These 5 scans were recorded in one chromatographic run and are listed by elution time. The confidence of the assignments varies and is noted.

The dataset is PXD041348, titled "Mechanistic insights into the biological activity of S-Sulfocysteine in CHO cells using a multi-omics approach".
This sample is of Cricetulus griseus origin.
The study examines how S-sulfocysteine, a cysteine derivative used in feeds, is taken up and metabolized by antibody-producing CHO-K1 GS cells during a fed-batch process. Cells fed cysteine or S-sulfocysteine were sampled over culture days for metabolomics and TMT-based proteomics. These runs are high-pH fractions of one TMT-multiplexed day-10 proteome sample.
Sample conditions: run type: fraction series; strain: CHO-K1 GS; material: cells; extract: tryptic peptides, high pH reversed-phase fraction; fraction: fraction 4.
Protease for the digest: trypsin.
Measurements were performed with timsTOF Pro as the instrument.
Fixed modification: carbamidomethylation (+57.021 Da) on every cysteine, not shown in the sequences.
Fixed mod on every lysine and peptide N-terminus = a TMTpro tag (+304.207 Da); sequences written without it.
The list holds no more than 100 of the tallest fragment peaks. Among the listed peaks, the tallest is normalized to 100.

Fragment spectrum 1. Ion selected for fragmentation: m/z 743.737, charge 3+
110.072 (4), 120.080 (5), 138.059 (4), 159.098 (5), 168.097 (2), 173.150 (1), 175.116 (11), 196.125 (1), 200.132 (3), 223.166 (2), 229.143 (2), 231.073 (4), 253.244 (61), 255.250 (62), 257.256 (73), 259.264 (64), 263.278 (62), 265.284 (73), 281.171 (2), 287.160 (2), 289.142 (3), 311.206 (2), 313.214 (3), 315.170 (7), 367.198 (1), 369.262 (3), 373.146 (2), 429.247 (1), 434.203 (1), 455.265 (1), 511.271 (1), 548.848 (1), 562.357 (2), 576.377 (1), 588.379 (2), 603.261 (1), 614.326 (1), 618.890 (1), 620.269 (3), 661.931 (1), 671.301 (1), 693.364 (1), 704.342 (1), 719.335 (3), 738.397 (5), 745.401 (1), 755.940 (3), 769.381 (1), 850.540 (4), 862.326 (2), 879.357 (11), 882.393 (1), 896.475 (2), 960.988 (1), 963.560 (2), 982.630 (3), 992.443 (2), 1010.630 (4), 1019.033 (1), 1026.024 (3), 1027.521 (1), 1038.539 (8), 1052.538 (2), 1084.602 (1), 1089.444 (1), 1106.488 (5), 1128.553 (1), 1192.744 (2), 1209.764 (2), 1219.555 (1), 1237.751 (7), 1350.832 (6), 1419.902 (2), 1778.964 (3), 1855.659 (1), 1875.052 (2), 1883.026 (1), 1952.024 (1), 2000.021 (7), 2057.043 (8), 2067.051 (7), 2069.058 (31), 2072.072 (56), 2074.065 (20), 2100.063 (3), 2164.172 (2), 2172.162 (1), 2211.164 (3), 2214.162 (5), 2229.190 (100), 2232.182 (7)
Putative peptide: KLCLNICVGESGDR [0.90]
Formula: C81[13C]14H163N23[15N]4O29S2; Share of listed intensity explained: 21%; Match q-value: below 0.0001; Species: Cricetulus griseus; Observed mass: 2228.189 Da; Order not shown by the fragments: L2-C3, G9-E10, G12-D13
Peak assignments:
ion	m/z
y1	175.116
b1++	369.262
y4	434.203
b4++	562.357
y6	620.269
y7	719.335
b7++	755.940
y8-NH3	862.326
y8	879.357
a3	982.630
y9	992.443
b3	1010.630
b13-H2O++	1019.033
y10-NH3	1089.444
y10	1106.488
a5	1209.764
y11	1219.555
b5	1237.751
b6	1350.832
b10-NH3	1778.964
b11	1883.026
precursor	2229.190

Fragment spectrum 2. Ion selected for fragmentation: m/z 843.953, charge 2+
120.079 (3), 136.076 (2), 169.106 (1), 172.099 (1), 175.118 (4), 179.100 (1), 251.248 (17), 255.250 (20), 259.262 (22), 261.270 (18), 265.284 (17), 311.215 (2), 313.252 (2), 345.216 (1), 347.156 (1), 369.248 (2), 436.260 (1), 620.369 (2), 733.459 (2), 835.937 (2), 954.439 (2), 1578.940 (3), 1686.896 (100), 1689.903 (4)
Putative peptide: MALLASNSCFIR [0.90]
Formula: C67[13C]7H124N18[15N]2O20S2; Share of listed intensity explained: 49%; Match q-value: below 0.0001; Species: Cricetulus griseus; Observed mass: 1685.891 Da; Order not shown by the fragments: A2-L3, A5-I11
Peak assignments:
ion	m/z
Imm-F	120.079
y1	175.118
b1	436.260
b3	620.369
b4	733.459
y8	954.439
precursor	1686.896

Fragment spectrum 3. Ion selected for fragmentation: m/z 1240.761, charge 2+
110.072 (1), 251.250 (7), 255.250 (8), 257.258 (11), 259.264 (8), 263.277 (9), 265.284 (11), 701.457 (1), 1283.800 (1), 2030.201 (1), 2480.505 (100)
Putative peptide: DITPLQVVLPNTALHLK [0.60]
Observed mass: 2479.507 Da
Peak assignments:
ion	m/z
Imm-H	110.072
y3	701.457
b9	1283.800
b16	2030.201
precursor	2480.505

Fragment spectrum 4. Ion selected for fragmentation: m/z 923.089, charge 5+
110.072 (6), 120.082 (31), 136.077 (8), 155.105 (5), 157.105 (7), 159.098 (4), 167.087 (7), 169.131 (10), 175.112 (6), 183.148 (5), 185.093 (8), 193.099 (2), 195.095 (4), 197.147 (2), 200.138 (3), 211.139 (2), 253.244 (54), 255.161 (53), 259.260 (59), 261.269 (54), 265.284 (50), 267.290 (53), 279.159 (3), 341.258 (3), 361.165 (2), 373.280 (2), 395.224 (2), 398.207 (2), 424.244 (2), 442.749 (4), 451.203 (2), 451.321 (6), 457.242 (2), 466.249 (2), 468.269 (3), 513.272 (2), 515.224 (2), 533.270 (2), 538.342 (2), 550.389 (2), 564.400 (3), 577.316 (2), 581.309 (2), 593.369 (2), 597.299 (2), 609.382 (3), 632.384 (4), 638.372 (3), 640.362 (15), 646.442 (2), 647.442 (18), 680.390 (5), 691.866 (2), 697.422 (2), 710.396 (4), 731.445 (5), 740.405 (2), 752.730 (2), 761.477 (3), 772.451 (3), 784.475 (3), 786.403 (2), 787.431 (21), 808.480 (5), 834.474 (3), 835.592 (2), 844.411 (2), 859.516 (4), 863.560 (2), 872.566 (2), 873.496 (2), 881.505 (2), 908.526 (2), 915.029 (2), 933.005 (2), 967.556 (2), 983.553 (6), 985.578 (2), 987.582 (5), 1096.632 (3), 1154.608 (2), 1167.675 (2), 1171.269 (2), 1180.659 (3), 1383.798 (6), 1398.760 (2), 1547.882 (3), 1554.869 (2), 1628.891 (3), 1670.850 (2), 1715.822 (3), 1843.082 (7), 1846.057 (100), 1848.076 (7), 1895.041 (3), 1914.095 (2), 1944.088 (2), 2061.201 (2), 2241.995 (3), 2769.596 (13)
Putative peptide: STFFPVLPSVQNLAHPPEVVMTDFQTLDGSQYNPVK [0.60]
Observed mass: 4610.409 Da
Peak assignments:
ion	m/z
Imm-H	110.072
Imm-F	120.082
Imm-Y	136.077
y1	451.321
y2	550.389
b3	640.362
y3	647.442
y4	761.477
b4	787.431
b6	983.553
b7	1096.632

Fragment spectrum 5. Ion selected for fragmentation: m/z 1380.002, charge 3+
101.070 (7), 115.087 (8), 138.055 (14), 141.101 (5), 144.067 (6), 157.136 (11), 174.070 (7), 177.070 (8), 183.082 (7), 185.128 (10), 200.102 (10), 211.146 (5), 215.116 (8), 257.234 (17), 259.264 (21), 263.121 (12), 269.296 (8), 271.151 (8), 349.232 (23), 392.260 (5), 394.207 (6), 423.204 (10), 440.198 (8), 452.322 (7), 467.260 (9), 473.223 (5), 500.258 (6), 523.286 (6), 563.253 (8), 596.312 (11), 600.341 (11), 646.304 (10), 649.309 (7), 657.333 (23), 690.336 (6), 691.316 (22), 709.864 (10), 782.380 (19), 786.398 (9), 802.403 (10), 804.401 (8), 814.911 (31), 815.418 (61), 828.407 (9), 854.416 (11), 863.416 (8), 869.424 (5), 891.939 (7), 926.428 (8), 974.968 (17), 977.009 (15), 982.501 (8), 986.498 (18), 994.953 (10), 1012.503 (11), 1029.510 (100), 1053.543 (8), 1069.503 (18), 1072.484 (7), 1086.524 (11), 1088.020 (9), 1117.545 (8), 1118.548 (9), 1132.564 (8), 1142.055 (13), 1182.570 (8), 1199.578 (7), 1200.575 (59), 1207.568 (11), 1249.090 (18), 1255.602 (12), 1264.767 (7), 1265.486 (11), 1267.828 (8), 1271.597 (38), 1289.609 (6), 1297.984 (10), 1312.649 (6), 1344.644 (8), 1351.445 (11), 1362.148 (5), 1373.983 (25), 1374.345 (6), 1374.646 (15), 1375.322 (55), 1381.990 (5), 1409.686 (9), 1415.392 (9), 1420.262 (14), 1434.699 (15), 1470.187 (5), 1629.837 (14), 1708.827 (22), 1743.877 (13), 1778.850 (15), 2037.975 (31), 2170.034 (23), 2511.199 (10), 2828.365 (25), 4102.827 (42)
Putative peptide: SMMQSLSQNPDLAAQMMLNNPLFAGNPQLQEQMR [0.90]
Formula: C168[13C]7H286N48[15N]2O55S5; Share of listed intensity explained: 32%; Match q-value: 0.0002; Species: Cricetulus griseus; Observed mass: 4136.984 Da; Order not shown by the fragments: S1-M2, M3-Q4, S7-A14, Q15-M16, M17-N20, P21-F23, G25-N26, P27-Q28, E31-R34
Peak assignments:
ion	m/z
Imm-Q	101.070
PQLQ internal	467.260
b2	523.286
y4	563.253
y5	691.316
b4	782.380
y6-H2O	786.398
y6	804.401
y14++	814.911
y15-NH3++	863.416
b5	869.424
b6	982.501
y8-NH3	1012.503
y8	1029.510
y10-H2O	1182.570
y10	1200.575
y21-NH3++	1207.568
y11	1271.597
precursor-H2O+++	1373.983
precursor-NH3+++	1374.345
b14	1778.850
b16	2037.975